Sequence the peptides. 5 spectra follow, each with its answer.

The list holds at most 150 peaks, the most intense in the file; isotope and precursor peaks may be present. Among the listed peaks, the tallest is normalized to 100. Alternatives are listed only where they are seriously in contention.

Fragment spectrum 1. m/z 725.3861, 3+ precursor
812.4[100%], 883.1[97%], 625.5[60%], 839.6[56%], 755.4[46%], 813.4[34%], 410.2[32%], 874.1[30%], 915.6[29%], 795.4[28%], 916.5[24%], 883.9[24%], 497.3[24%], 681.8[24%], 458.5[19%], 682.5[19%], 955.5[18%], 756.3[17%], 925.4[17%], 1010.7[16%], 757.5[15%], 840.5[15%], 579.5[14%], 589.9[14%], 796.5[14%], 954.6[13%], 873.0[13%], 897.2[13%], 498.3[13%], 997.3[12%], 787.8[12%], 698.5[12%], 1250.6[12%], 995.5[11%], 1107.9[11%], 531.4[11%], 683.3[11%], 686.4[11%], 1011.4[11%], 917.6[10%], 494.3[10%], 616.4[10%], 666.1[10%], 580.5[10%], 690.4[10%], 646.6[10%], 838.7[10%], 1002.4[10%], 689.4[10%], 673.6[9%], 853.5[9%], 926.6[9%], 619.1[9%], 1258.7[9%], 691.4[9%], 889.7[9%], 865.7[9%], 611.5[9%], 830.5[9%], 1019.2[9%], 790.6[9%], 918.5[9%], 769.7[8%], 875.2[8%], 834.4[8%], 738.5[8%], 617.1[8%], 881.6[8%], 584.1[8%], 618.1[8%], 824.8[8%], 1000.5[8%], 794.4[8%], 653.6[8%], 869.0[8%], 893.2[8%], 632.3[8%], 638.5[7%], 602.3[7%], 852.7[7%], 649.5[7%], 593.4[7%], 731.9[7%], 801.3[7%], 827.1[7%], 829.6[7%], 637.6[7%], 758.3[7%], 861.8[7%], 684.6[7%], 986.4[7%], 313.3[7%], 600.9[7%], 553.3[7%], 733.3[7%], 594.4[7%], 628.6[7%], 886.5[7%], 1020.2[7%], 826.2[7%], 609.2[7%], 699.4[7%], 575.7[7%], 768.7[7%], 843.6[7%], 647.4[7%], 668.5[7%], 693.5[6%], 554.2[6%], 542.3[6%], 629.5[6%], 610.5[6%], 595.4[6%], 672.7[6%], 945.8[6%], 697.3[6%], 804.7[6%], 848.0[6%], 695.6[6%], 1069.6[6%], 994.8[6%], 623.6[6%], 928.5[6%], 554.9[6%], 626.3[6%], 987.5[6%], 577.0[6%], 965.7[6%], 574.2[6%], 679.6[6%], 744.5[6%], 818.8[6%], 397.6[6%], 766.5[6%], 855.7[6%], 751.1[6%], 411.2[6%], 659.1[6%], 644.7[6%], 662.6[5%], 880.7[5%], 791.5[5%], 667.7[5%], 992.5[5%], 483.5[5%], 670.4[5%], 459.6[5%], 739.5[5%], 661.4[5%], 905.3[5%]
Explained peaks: 812.4 (y9), 883.1 (b17++), 625.5 (b11++), 839.6 (b16++), 755.4 (y8), 813.4 (y9 M+1), 410.2 (y4), 795.4 (y9-NH3), 497.3 (y5), 681.8 (b12++ or y20+++), 756.3 (y8 M+1), 925.4 (y10), 1010.7 (b20++), 589.9 (b10++), 796.5 (y9-NH3 M+1), 698.5 (y7), 926.6 (y10 M+1), 699.4 (y7 M+1), 542.3 (b4-H2O), 411.2 (y4 M+1)
Peptide: MR(+10)YVASYLLAALGGNSSPSAK(+8)
Estimated probability: 0.99
Error: +2.0 ppm; Share of listed intensity explained: 36%; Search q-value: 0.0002

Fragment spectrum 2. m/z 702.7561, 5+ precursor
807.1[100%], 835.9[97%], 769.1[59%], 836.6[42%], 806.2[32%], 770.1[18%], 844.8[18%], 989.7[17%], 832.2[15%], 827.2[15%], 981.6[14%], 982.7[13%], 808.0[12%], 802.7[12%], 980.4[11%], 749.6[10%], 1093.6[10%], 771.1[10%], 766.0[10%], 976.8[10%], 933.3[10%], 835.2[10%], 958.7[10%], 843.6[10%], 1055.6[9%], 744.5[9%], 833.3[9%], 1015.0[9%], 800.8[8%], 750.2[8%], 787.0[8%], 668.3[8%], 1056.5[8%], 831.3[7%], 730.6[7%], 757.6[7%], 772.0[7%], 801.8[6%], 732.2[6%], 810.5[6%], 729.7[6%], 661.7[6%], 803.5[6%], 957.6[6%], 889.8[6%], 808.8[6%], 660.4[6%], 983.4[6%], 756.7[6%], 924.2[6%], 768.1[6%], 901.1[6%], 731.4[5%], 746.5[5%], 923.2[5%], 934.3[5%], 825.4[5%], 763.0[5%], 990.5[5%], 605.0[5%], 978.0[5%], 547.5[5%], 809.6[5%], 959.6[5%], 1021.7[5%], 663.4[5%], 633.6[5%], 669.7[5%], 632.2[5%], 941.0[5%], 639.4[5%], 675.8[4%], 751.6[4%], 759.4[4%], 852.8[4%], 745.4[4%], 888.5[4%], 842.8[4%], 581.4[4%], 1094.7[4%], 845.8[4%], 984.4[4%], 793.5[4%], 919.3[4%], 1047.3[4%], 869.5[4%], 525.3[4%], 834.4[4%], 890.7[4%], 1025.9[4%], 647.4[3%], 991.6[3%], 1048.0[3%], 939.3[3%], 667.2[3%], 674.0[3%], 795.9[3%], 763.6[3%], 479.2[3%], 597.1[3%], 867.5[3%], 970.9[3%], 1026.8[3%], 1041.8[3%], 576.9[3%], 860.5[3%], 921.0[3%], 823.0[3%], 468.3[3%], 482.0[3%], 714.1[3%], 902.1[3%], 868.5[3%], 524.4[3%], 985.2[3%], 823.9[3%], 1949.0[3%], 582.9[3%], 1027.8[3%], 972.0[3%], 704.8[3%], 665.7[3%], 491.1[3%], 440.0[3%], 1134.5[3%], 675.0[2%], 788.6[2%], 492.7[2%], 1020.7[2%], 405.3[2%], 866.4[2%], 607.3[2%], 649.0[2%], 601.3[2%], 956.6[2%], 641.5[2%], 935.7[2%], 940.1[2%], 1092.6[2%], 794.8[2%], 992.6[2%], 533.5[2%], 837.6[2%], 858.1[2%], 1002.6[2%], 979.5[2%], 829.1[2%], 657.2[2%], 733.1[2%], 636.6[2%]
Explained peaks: 769.1 (y19+++), 806.2 (b21+++), 989.7 (y16++), 980.4 (b9), 1093.6 (b10), 933.3 (y15++), 843.6 (y7), 1055.6 (y17++), 744.5 (y6), 1015.0 (b26+++), 957.6 (y8), 745.4 (y6 M+1), 581.4 (y5), 468.3 (y4), 866.4 (b8)
Peptide: GIDFK(+4)EDGNILGHK(+4)LEYNYNSHNVYIMADK(+4)
Estimated probability: 0.99
Error: -1.0 ppm; Share of listed intensity explained: 18%; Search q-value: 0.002

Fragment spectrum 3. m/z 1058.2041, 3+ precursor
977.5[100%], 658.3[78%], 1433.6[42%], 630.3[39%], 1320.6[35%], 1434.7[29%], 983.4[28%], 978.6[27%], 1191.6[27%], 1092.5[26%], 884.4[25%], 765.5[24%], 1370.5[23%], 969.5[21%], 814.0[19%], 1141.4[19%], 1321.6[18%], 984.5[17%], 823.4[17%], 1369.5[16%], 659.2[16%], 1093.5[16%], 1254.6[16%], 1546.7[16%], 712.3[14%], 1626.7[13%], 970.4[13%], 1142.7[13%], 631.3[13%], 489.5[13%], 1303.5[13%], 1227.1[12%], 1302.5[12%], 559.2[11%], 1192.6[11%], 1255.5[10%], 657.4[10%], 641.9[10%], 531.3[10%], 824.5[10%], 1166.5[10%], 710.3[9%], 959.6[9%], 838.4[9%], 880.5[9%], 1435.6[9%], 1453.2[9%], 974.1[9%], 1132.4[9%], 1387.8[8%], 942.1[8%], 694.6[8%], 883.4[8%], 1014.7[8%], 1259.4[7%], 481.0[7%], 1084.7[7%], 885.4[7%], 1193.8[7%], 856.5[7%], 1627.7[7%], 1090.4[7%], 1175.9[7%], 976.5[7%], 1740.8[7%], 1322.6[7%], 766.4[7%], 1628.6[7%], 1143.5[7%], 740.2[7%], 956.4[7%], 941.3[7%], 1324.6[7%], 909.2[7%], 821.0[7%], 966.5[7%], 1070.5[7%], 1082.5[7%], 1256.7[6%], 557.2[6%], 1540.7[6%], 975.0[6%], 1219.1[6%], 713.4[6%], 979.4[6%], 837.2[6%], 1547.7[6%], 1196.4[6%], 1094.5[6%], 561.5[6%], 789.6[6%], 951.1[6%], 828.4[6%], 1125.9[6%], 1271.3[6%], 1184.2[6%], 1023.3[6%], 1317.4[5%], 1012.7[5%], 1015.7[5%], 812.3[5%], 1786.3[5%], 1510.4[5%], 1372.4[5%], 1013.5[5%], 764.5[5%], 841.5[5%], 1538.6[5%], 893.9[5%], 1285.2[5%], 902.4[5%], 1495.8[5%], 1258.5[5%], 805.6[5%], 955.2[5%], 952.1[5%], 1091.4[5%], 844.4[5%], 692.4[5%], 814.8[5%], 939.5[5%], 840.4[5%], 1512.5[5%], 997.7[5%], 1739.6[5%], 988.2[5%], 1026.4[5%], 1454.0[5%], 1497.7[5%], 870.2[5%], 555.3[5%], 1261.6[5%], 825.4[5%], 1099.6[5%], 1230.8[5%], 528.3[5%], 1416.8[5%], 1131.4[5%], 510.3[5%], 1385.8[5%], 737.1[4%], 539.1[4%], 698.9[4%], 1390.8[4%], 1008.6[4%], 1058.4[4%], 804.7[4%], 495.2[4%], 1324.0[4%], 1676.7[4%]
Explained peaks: 977.5 (y8), 658.3 (b5), 1433.6 (y12), 630.3 (a5), 1320.6 (y11), 1434.7 (y12 M+1), 983.4 (b8), 978.6 (y8 M+1), 1191.6 (y10), 1092.5 (y9), 884.4 (b7), 765.5 (y6 or y13-NH3++), 814.0 (b14++), 1141.4 (b10), 1321.6 (y11 M+1), 984.5 (b8 M+1), 1369.5 (b12), 659.2 (b5 M+1), 1093.5 (y9 M+1), 1254.6 (b11), 1546.7 (y13), 1626.7 (b14), 489.5 (y8++), 1303.5 (y11-NH3), 1302.5 (y11-H2O), 559.2 (b4), 1192.6 (y10 M+1), 1255.5 (b11 M+1), 838.4 (y14++), 880.5 (y7), 1453.2 (b25++), 1387.8 (b24++), 885.4 (b7 M+1), 1627.7 (b14 M+1), 1070.5 (b9), 1547.7 (y13 M+1), 902.4 (y15++), 1497.7 (b13), 528.3 (y4)
Peptide: R(+10)DNYVPEVSALDQEIIEVDPDTK(+8)EMLK(+8)
Estimated probability: 0.99
Error: +1.5 ppm; Share of listed intensity explained: 51%; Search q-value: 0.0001

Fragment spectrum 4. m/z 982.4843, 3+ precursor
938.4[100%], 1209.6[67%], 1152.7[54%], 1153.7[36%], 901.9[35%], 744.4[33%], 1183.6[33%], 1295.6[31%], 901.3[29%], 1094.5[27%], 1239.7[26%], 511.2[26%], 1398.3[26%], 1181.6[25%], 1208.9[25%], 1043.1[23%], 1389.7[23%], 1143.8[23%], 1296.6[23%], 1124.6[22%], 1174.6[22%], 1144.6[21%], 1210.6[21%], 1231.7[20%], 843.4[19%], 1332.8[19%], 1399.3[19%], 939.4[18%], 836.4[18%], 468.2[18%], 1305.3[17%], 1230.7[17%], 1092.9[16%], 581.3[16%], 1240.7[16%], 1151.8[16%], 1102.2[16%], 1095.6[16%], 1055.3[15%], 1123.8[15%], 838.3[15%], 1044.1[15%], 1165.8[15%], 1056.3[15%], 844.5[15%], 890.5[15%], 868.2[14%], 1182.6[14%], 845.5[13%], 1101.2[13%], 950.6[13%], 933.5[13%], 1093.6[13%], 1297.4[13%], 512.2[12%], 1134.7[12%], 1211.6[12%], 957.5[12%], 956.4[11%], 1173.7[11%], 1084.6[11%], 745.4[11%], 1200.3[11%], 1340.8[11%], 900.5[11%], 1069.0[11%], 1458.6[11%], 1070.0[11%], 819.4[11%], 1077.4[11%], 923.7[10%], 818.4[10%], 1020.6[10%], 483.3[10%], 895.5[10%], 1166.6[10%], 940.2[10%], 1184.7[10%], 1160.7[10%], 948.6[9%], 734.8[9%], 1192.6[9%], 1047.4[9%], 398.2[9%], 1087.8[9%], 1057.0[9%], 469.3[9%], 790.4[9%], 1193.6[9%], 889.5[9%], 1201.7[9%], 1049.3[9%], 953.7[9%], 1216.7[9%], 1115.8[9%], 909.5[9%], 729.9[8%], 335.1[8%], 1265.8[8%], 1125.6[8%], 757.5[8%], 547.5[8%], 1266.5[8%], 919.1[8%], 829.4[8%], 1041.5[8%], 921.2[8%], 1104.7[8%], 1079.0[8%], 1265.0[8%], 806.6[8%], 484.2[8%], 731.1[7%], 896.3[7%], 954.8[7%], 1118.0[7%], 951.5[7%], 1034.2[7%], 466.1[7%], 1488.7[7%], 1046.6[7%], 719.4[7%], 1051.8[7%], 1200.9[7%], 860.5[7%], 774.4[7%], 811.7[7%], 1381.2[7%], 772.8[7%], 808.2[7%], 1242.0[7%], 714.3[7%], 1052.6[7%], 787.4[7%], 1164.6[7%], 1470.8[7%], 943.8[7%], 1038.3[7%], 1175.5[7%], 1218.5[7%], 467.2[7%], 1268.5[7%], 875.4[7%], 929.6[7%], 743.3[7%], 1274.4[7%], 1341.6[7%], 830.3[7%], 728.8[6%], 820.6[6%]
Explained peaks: 1152.7 (y19++), 744.4 (y6), 1295.6 (y11), 1094.5 (y9), 1239.7 (b21++), 511.2 (b5-H2O), 1398.3 (b24++), 1181.6 (y10), 1296.6 (y11 M+1), 843.4 (y7), 836.4 (b8), 468.2 (y4), 1305.3 (b22++), 581.3 (y5), 1095.6 (y9 M+1), 1182.6 (y10 M+1), 957.5 (y8), 745.4 (y6 M+1), 1340.8 (b23++), 1458.6 (y12), 818.4 (b8-H2O), 1192.6 (b11-H2O), 398.2 (b4-H2O), 729.9 (y12++), 1265.8 (y21++), 1164.6 (y10-NH3)
Peptide: EDGNILGHK(+4)LEYNYNSHNVYIMADK(+4)
Estimated probability: 0.99
Error: +1.5 ppm; Share of listed intensity explained: 24%; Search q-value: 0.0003

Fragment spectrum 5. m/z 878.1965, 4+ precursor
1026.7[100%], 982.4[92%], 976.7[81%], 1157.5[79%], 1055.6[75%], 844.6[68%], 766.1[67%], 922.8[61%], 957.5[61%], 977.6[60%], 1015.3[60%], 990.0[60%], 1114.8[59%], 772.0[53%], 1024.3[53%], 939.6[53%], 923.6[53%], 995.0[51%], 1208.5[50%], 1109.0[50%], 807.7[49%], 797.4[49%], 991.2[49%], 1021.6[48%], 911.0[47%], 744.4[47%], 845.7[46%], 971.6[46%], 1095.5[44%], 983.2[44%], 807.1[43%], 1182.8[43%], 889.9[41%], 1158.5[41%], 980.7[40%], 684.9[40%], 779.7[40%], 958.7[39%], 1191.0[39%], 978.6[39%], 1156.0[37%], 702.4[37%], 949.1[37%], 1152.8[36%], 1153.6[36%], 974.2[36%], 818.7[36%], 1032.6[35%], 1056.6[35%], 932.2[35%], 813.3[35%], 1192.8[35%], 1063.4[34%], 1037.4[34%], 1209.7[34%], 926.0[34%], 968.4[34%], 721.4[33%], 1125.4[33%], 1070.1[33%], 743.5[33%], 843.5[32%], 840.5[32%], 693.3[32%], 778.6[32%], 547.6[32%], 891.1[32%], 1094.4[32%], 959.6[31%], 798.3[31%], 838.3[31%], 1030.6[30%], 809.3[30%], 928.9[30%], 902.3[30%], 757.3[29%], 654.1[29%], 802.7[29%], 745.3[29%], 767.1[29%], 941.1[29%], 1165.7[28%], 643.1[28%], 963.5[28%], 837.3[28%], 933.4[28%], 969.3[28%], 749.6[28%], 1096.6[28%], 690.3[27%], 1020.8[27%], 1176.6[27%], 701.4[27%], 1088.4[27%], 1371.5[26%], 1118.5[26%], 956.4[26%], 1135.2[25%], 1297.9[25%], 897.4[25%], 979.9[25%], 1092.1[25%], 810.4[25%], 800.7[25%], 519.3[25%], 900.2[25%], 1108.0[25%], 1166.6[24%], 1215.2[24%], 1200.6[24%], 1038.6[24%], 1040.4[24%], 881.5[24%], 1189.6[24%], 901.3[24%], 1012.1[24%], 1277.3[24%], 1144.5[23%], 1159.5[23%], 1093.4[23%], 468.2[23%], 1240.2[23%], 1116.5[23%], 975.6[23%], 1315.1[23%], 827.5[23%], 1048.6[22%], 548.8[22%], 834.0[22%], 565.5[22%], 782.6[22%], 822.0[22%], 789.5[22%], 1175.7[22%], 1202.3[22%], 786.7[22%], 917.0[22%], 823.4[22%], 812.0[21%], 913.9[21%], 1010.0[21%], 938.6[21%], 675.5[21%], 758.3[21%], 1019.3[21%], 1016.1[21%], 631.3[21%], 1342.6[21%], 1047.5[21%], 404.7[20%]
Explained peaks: 1026.7 (b18++ or y26+++), 1055.6 (y17++), 957.5 (y8), 990.0 (y16++), 744.4 (y6), 958.7 (y8 M+1), 1152.8 (y19++), 843.5 (y7), 1094.4 (y9), 809.3 (b7), 745.3 (y6 M+1), 963.5 (b9-NH3), 1189.6 (b11-NH3), 1277.3 (b22++), 1093.4 (b10), 468.2 (y4), 823.4 (b15++)
Peptide: GIDFK(+4)EDGNILGHK(+4)LEYNYNSHNVYIMADK(+4)
Estimated probability: 0.99
Error: +2.7 ppm; Share of listed intensity explained: 13%; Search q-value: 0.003

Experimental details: Taxon: Homo sapiens. The study identifies interaction partners of the retromer-associated sorting nexin SNX3 in human cells to understand how SNX3-retromer sorts the Wnt chaperone Wntless. GFP, GFP-SNX3 and GFP-SNX12 expressing RPE-1 cells were SILAC-labelled, immunoisolated with GFP traps, pooled and analysed together in one multiplexed LC-MS/MS dataset. Proteins were cut into peptides with trypsin. Note that the data were acquired on LTQ Orbitrap Velos with CID fragmentation. Fragment tolerance: 0.5 m/z.